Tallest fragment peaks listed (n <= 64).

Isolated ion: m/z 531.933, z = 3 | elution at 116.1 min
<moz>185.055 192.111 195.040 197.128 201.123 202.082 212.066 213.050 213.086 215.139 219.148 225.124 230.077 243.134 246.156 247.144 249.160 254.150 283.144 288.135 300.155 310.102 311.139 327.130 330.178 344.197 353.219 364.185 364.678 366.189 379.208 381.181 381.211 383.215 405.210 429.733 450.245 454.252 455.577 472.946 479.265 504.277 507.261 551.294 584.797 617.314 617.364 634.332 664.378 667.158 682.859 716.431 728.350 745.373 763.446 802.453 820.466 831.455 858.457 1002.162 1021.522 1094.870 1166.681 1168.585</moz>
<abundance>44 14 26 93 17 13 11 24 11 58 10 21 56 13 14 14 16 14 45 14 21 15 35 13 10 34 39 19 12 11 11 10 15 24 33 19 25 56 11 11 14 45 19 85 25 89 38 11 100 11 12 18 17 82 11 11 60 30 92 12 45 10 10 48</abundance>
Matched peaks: [(246.16, "y2 +AR"), (383.22, "y3 +H"), (192.11, "y3²⁺"), (454.25, "y4 +A"), (617.31, "y5 +Y"), (745.37, "y6 +Q"), (858.46, "y7 +L"), (429.73, "y7²⁺"), (1021.52, "y8 +Y"), (1168.59, "y9 +F"), (584.80, "y9²⁺"), (634.33, "y10²⁺ +V"), (682.86, "y11²⁺ +P"), (455.58, "y11³⁺"), (230.08, "b2 +DN"), (327.13, "b3 +P"), (366.19, "y3-NH3"), (728.35, "y6-NH3"), (364.68, "y6-NH3²⁺"), (212.07, "b2-H2O"), (213.05, "b2-NH3"), (310.10, "b3-NH3"), (202.08, "a2"), (344.20, "int(PVF)"), (405.21, "int(YLQ)"), (507.26, "int(PVFY)")]
Likeliest peptide: DNPVFYLQYAHAR
Estimated confidence: 99%
Monoisotopic mass: 1592.7736 Da
Bond coverage: 10 of 12
Protein: Arginine--tRNA ligase (argS, Q8KGF3)
Residues: 424-436
Taxon: Chlorobaculum tepidum
Neutral mass: 1592.777 Da
Stretches of unproven order: D1-N2, A12-R13
Further peaks fit a co-eluting peptide: ELGVITAGFR [z=2] - b2 243.13, b3 300.16, y3 379.21, y4 450.25, y5 551.29, y6 664.38, y7 763.45, y8 820.47

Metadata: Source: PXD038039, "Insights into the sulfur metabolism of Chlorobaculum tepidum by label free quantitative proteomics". The sample is from Chlorobaculum tepidum TLS. Experimental condition: material: whole cell lysate; time: 20 hours post incubation. Protein digestion was performed with trypsin. Ion dissociation was performed by HCD.